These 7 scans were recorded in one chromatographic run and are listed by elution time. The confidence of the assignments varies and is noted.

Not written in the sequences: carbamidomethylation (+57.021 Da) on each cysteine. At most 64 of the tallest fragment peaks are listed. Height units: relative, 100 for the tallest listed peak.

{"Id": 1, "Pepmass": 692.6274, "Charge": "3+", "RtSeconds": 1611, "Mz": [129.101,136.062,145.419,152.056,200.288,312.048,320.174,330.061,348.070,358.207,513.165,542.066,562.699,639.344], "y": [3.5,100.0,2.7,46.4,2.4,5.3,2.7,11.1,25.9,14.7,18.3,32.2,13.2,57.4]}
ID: ADHRS(ph)S(ph)PNVANQPPSPGGK (confidence 0.60)
Labelled peaks: 358.207 is y4 | 639.344 is y7 | 320.174 is y7(2+) | 513.165 is b8(2+) | 562.699 is b9(2+) | 129.101 is y1-H2O

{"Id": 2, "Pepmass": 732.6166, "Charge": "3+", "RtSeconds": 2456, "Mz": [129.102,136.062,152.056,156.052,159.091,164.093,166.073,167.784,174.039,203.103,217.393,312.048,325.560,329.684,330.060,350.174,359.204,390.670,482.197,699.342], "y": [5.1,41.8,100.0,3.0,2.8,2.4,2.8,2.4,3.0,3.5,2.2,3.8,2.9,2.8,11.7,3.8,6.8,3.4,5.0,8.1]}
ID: TEM(ox)DKS(ph)PFNSPS(ph)PQDSPR (confidence 0.25) / TEM(ox)DKSPFNS(ph)PS(ph)PQDSPR (confidence 0.20) / TEM(ox)DKS(ph)PFNS(ph)PSPQDSPR (confidence 0.05) / T(ph)EM(ox)DKSPFNSPS(ph)PQDSPR (confidence 0.05)
Labelled peaks, assuming the first: 359.204 is y3 | 699.342 is y6 | 350.174 is y6(2+) | 482.197 is y8(2+) | 203.103 is a2

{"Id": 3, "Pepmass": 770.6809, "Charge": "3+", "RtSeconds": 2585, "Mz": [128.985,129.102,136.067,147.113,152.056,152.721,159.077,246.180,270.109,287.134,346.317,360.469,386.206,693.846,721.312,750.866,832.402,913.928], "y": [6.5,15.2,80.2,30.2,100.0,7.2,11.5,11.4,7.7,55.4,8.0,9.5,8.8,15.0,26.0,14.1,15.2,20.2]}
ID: TGQVYYNTDDEREGGS(ph)VLVK (confidence 0.45) / TGQVYYNT(ph)DDEREGGSVLVK (confidence 0.45)
Labelled peaks, assuming the first: 147.113 is y1 | 246.180 is y2 | 159.077 is b2 | 287.134 is b3 | 386.206 is b4 | 129.102 is y1-H2O | 693.846 is y13-H3PO4(2+) | 750.866 is y14-H3PO4(2+) | 832.402 is y15-H3PO4(2+) | 913.928 is y16-H3PO4(2+) | 270.109 is b3-NH3

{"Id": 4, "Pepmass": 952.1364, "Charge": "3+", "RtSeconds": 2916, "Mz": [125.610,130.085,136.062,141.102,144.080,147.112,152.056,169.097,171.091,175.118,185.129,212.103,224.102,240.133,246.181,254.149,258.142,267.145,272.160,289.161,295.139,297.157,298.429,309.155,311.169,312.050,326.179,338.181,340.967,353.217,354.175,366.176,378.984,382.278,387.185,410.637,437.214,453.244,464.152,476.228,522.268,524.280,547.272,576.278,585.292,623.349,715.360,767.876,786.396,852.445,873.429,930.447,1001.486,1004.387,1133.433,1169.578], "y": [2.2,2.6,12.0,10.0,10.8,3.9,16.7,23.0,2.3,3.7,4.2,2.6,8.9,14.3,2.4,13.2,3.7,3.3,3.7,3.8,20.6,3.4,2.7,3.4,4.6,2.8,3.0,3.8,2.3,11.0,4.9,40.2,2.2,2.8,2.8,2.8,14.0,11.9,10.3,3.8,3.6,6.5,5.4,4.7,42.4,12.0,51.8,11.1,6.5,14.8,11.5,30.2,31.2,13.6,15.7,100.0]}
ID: LASVPAGGAVAVSAAPGS(ph)AAPAAGSAPAAAEEK (confidence 0.85)
Theoretical neutral mass: 2853.3910 Da; Bonds covered: 10 of 32
Labelled peaks: 147.112 is y1 | 547.272 is y5 | 715.360 is y7 | 786.396 is y8 | 873.429 is y9 | 437.214 is y9(2+) | 930.447 is y10 | 1001.486 is y11 | 1169.578 is y13 | 585.292 is y13(2+) | 185.129 is b2 | 272.160 is b3 | 130.085 is y1-NH3 | 258.142 is y2-H2O | 387.185 is y3-H2O | 767.876 is y18-H3PO4(2+) | 254.149 is b3-H2O | 353.217 is b4-H2O | 141.102 is internal-PA-CO | 169.097 is internal-PA | 240.133 is internal-AAP | 297.157 is internal-AAPG | 311.169 is internal-AAPA | 354.175 is internal-PAGGA | 453.244 is internal-PAGGAV | 464.152 is internal-PGS(ph)AA

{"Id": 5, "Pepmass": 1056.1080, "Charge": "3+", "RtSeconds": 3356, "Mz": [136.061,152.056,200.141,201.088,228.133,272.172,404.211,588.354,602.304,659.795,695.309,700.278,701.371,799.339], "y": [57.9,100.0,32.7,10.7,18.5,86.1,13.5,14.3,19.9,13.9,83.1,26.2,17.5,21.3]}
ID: NIIEATHM(ox)YDNAAEACSTTEEVFNS(ph)PR (confidence 0.60)
Labelled peaks: 272.172 is y2 | 700.278 is y5 | 799.339 is y6 | 228.133 is b2 | 659.795 is b11(2+) | 695.309 is b12(2+) | 602.304 is y5-H3PO4 | 701.371 is y6-H3PO4 | 200.141 is a2 | 201.088 is internal-EA

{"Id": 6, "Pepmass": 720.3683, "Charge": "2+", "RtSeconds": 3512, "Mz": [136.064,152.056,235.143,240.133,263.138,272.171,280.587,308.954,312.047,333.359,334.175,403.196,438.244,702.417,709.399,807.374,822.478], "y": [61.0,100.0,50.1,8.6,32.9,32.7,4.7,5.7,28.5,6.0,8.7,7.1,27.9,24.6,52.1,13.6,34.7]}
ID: YVASVLGLTPS(ph)PR (confidence 0.95)
Theoretical neutral mass: 1438.7221 Da; Bonds covered: 4 of 12
Labelled peaks: 272.171 is y2 | 807.374 is y7 | 263.138 is b2 | 334.175 is b3 | 438.244 is y4-H3PO4 | 709.399 is y7-H3PO4 | 822.478 is y8-H3PO4 | 403.196 is b4-H2O | 235.143 is a2

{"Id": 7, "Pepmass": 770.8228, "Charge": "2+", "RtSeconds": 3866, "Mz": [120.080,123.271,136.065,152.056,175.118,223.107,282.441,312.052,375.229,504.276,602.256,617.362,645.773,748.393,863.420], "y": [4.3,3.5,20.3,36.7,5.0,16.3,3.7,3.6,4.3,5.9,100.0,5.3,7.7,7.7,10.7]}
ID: SYSPY(ph)DMLESIR (confidence 0.65) / SYS(ph)PYDMLESIR (confidence 0.35)
Labelled peaks, assuming the first: 175.118 is y1 | 375.229 is y3 | 504.276 is y4 | 617.362 is y5 | 748.393 is y6 | 863.420 is y7 | 602.256 is y9(2+) | 645.773 is y10(2+) | 223.107 is a2

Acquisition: Sample organism: Homo sapiens. Experimental condition: material: cancer cell line. Proteolysis was carried out with trypsin. Which instrument? Q Exactive Plus.